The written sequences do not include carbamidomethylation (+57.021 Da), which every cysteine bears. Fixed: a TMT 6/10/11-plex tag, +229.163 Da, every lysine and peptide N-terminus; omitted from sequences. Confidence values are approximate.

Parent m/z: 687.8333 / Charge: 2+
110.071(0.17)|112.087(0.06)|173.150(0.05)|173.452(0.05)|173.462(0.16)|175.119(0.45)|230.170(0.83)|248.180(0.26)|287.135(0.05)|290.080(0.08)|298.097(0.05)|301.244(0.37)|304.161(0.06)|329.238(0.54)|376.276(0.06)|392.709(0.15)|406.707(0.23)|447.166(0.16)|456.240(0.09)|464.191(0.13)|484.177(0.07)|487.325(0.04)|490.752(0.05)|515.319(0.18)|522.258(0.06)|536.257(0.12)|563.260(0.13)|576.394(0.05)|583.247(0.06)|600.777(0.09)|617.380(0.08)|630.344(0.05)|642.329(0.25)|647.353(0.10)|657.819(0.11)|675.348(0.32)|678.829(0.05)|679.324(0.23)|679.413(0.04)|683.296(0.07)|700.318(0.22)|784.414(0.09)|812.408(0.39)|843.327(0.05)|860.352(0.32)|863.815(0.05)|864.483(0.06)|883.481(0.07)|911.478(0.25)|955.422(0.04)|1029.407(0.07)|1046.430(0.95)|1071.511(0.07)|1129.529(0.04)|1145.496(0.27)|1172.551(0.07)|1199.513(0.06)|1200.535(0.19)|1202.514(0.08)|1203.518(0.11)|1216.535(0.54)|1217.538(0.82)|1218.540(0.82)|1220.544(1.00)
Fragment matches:
m/z 175.119: y1
m/z 304.161: y2
m/z 464.191: y3
m/z 563.260: y4
m/z 700.318: y5
m/z 860.352: y6
m/z 1046.430: y7
m/z 329.238: b1
m/z 515.319: b2
m/z 675.348: b3
m/z 812.408: b4
m/z 406.707: b4²⁺
m/z 911.478: b5
m/z 456.240: b5²⁺
m/z 1071.511: b6
m/z 536.257: b6²⁺
m/z 1200.535: b7
m/z 600.777: b7²⁺
m/z 287.135: y2-NH3
m/z 447.166: y3-NH3
m/z 683.296: y5-NH3
m/z 843.327: y6-NH3
m/z 1029.407: y7-NH3
m/z 301.244: a1
m/z 487.325: a2
m/z 647.353: a3
m/z 784.414: a4
m/z 883.481: a5
m/z 1172.551: a7
m/z 678.829: prec-H2O²⁺
m/z 679.324: prec-NH3²⁺
m/z 290.080: int(CE)
m/z 298.097: int(CH)
m/z 484.177: int(WCH)
m/z 583.247: int(WCHV)
m/z 110.071: imm H
m/z 112.087: imm R-NH3
m/z 230.170: whole tag
Peptide call: VWCHVCER
Reliability: 0.99
Calculated mass: 1373.6536 Da; Share of listed intensity explained: 58%; Bonds covered: 7 of 7; Protein: Lymphocyte antigen 6K (LY6K, Q17RY6); Organism: Homo sapiens; Precursor neutral mass: 1373.652 Da; Order taken from the database: none

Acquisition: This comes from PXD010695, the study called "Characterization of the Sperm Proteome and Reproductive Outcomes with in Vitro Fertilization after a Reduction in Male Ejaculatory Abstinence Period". Organism(s): Homo sapiens. Sample details: material: sperm from semen; clinical group: normal. Digestion was done with trypsin. These are HCD spectra acquired on Orbitrap Fusion.